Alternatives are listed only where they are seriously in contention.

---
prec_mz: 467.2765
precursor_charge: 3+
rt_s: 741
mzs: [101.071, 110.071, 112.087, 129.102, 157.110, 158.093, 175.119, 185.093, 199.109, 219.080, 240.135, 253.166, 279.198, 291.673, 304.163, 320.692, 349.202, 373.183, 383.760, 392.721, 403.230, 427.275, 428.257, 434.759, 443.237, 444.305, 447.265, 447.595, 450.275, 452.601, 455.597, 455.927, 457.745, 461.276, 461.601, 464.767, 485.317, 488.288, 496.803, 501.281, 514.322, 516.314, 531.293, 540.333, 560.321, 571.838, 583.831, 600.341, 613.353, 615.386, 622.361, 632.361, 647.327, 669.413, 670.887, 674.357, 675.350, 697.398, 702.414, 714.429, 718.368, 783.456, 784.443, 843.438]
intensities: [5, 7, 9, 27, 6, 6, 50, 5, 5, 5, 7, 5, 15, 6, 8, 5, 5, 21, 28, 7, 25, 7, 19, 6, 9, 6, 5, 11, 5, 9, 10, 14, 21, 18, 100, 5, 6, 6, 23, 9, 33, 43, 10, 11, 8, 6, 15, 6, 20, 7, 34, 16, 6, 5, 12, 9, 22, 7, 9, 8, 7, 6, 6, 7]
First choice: RTDKVNELLRR
Assignment confidence: 99%
Alternatives: none
Elemental formula: C58H106N22O18 | Calculated monoisotopic mass: 1398.8055 Da | Precursor mass error: +1.5 ppm | Matched intensity: 43% | Bonds covered: 8 of 10 | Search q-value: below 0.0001 | Stretches of unproven order: N6-E7, L9-R10
Ions assigned:
112.087  imm(R-NH3)
157.110  y1-H2O
158.093  y1-NH3
175.119  y1
279.198  y4++
291.673  b5-H2O++
373.183  b3
427.275  y3-NH3
444.305  y3
450.275  y7++
461.276  prec-H2O+++
461.601  prec-NH3+++
501.281  b4
514.322  y8++
571.838  y9++
600.341  b5
613.353  b10++
622.361  y10++
669.413  y5-NH3
783.456  y6-NH3
843.438  b7

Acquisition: The sample analysed here came from Akkermansia muciniphila ATCC BAA-835. The peptides come from proteins digested with trypsin. MS/MS on Orbitrap Exploris 480, fragmentation by HCD.